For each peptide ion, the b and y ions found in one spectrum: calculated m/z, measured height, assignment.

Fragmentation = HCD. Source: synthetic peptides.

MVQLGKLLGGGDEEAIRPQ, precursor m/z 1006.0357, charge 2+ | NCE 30
147.076 4 (y1),
231.116 15 (b2),
244.129 12 (y2),
359.175 100 (b3),
400.230 16 (y3),
472.259 19 (b4),
513.314 4 (y4),
529.280 16 (b5),
584.352 13 (y5),
657.375 13 (b6),
713.394 9 (y6),
741.899 11 (y14(2+)),
770.459 45 (b7),
826.952 12 (y16(2+)),
842.437 22 (y7),
883.543 26 (b8),
890.981 14 (y17(2+)),
933.001 1 (b18(2+)),
940.565 7 (b9),
957.464 5 (y8),
1014.485 11 (y9),
1071.506 24 (y10),
1128.528 99 (y11),
1169.635 5 (b12),
1241.612 69 (y12),
1298.677 1 (b13),
1354.696 53 (y13),
1427.720 2 (b14),
1482.791 8 (y14),
1498.757 1 (b15),
1539.812 24 (y15),
1611.841 2 (b16),
1652.897 6 (y16)

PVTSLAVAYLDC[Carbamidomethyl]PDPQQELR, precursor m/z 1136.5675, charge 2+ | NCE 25
175.119 19 (y1),
197.128 13 (b2),
288.203 11 (y2),
298.176 26 (b3),
385.208 19 (b4),
417.246 10 (y3),
498.292 31 (b5),
545.304 11 (y4),
569.329 91 (b6),
668.398 73 (b7),
739.435 63 (b8),
770.416 100 (y6),
885.442 5 (y7),
902.498 35 (b9),
982.495 59 (y8),
1015.582 19 (b10),
1038.507 2 (y18(2+)),
1130.609 19 (b11),
1142.526 53 (y9),
1257.553 62 (y10),
1290.640 12 (b12),
1370.637 49 (y11),
1502.720 8 (b14),
1533.700 56 (y12),
1604.737 70 (y13),
1703.806 23 (y14),
1774.843 17 (y15),
1887.927 2 (y16)

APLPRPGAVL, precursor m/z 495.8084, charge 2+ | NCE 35
132.102 11 (y1),
169.097 30 (b2),
231.170 3 (y2),
282.181 4 (b3),
345.208 2 (b7(2+)),
355.221 1 (y7(2+)),
380.727 2 (b8(2+)),
411.763 1 (y8(2+)),
430.261 1 (b9(2+)),
456.282 4 (y5),
460.290 2 (y9(2+)),
535.335 1 (b5),
612.383 2 (y6),
689.409 5 (b7),
709.436 100 (y7),
760.446 17 (b8),
822.520 23 (y8),
859.515 6 (b9),
919.572 6 (y9)

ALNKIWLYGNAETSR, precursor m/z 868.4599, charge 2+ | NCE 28
175.119 2 (y1),
185.128 6 (b2),
299.171 12 (b3),
363.199 5 (y3),
427.266 19 (b4),
540.350 49 (b5),
563.278 2 (y5),
677.321 2 (y6),
719.378 5 (y12(2+)),
726.430 13 (b6),
734.343 31 (y7),
776.399 11 (y13(2+)),
839.514 12 (b7),
897.406 47 (y8),
1002.577 7 (b8),
1010.490 34 (y9),
1196.569 100 (y10),
1309.654 32 (y11)

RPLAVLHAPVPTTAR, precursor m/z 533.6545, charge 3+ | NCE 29
175.119 6 (y1),
273.156 6 (y5(2+)),
371.216 5 (y7(2+)),
394.250 74 (b7(2+)),
406.735 2 (y8(2+)),
429.769 42 (b8(2+)),
438.282 1 (b4),
448.251 2 (y4),
475.264 4 (y9(2+)),
478.295 3 (b9(2+)),
527.830 8 (b10(2+)),
537.351 8 (b5),
545.304 50 (y5),
644.373 4 (y6),
650.435 58 (b6),
741.425 100 (y7),
787.494 9 (b7),
812.462 20 (y8),
858.531 14 (b8),
949.521 3 (y9)

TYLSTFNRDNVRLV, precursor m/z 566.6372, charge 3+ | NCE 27
118.086 1 (y1),
231.170 1 (y2),
265.118 20 (b2),
378.202 2 (b3),
387.271 1 (y3),
436.259 1 (y7(2+)),
465.234 1 (b4),
486.340 1 (y4),
493.281 1 (y8(2+)),
566.815 5 (y9(2+)),
600.383 1 (y5),
617.339 8 (y10(2+)),
660.855 52 (y11(2+)),
715.410 1 (y6),
717.397 100 (y12(2+)),
798.928 6 (y13(2+))

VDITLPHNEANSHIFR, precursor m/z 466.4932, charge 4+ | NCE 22
175.119 1 (y1),
215.103 27 (b2),
286.669 1 (y4(2+)),
322.187 2 (y2),
328.187 2 (b3),
408.867 4 (y10(3+)),
422.725 2 (y7(2+)),
429.234 1 (b4),
435.271 3 (y3),
441.218 43 (y11(3+)),
478.913 16 (y12(3+)),
512.595 38 (y13(3+)),
544.268 7 (y9(2+)),
550.290 100 (y14(3+)),
572.330 2 (y4),
588.632 89 (y15(3+)),
612.797 6 (y10(2+)),
659.362 1 (y5),
661.323 63 (y11(2+)),
717.865 8 (y12(2+)),
768.389 24 (y13(2+)),
773.405 1 (y6),
1087.528 1 (y9)